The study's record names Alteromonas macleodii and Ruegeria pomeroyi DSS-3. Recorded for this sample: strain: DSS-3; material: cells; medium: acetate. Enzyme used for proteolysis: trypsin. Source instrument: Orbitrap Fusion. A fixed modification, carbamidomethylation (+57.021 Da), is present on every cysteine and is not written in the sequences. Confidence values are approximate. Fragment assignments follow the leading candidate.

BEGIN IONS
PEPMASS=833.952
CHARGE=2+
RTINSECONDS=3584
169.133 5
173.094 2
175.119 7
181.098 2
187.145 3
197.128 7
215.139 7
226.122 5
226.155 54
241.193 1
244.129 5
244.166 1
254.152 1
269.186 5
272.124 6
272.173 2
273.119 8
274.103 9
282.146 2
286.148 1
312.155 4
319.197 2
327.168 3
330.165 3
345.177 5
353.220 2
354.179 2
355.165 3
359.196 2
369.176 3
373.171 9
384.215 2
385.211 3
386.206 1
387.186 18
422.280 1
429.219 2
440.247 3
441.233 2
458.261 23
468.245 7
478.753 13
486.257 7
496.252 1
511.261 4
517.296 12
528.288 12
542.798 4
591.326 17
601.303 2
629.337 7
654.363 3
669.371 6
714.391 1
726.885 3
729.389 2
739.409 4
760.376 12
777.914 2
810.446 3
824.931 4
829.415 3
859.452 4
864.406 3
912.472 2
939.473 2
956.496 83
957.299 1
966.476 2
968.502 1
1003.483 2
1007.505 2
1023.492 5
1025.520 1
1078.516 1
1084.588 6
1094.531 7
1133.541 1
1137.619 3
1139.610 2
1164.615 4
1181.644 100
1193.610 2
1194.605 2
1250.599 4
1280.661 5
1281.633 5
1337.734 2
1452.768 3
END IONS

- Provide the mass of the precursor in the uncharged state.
  By the relation M = (m/z − 1.00728) × 2, M is 1665.889 Da.

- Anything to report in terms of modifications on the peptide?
  No, none.

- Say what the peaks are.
  175.119: y1+, 528.288: y4+, 629.337: y5+, 760.376: y6+, 859.452: y7+, 956.496: y8+, 478.753: y8++, 1084.588: y9+, 542.798: y9++, 1181.644: y10+, 591.326: y10++, 1337.734: y12+, 669.371: y12++, 1452.768: y13+, 726.885: y13++, 215.139: b2+, 330.165: b3+, 387.186: b4+, 486.257: b5+, 1139.610: b11+, 286.148: y2-NH3+, 511.261: y4-NH3+, 939.473: y8-NH3+, 1164.615: y10-NH3+, 197.128: b2-H2O+, 312.155: b3-H2O+, 369.176: b4-H2O+, 468.245: b5-H2O+, 187.145: a2+, 458.261: a5+, 226.155: int(PK), 254.152: int(GVP), 272.124: int(DGV), 274.103: int(TDG), 327.168: int(TPQ), 354.179: int(PQQ), 373.171: int(TDGV), 429.219: int(PVMT), 654.363: int(PKPVMT)

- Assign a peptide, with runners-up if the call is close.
  LTDGVPKPVMTPQQR
Match probability: 99%
Likely also present: KQVCGYQPTAVAGATSAAPQQAAPK [z=3] - 244.166: y2+, 739.409: y7+, 810.446: y8+, 864.406: b7+, 1133.541: b10+